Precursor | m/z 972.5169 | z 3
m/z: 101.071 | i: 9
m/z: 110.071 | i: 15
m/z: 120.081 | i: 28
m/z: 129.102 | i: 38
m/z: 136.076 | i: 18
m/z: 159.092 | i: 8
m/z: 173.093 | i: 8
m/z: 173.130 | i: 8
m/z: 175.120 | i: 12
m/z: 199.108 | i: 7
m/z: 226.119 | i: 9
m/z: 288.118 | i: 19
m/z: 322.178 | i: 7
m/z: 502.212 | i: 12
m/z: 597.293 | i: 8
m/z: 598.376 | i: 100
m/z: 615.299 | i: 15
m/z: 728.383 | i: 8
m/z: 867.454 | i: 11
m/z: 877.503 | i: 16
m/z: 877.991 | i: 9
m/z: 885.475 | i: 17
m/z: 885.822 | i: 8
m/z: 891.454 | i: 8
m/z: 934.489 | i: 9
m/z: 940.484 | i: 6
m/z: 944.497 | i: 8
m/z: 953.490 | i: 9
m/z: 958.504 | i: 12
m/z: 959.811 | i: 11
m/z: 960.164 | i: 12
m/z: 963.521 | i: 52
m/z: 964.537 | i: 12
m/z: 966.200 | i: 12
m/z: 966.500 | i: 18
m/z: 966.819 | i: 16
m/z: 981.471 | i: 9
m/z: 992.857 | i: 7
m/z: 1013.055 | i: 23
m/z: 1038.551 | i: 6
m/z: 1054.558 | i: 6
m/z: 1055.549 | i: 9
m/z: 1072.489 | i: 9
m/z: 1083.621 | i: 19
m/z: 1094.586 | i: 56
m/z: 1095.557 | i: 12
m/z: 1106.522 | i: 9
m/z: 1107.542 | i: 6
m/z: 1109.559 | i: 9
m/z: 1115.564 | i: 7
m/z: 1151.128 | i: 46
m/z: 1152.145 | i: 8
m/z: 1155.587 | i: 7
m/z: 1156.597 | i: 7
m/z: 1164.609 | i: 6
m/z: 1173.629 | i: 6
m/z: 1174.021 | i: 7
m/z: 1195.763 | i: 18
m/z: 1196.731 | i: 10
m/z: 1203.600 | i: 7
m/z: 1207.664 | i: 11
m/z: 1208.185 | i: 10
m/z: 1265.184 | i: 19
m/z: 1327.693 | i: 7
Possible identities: {"TADVDIIYVGDMVVNDPPRLILPHPR": "high, 90%"}
Modified residues: none
Elemental formula: C131H211N35O38S
Monoisotopic mass: 2914.5375 Da
Mass error: -3.0 ppm
Matched intensity: 48%
Bonds covered: 11 of 25
Protein match: 2-amino-4-hydroxy-6-hydroxymethyldihydropteridine pyrophosphokinase (Amuc_0256, B2UMF0)
Protein positions: 96-121
Measured neutral mass: 2914.529 Da
Order not shown by the fragments: T1-A2, G10-D11, M12-D16, P17-P25
Fragment matches: y(1)+ at 175.120; y(10)++ at 598.376; y(15)++ at 877.503; y(17)++ at 963.521; y(18)++ at 1013.055; y(19)++ at 1094.586; y(20)++ at 1151.128; y(21)++ at 1207.664; y(22)++ at 1265.184; b(2)+ at 173.093; b(3)+ at 288.118; b(5)+ at 502.212; b(6)+ at 615.299; b(7)+ at 728.383; b(8)+ at 891.454; b(6)-H2O+ at 597.293; Imm-H at 110.071; Imm-Y at 136.076

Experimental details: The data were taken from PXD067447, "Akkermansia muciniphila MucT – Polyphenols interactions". Species: Akkermansia muciniphila ATCC BAA-835. Sample details: strain: MucT (ATCC BAA-835); material: cells; medium: basal medium; treatment: vehicle control; time: 21 h. Enzyme: trypsin. The peptide ions were fragmented by HCD; the mass spectrometer was Orbitrap Exploris 480.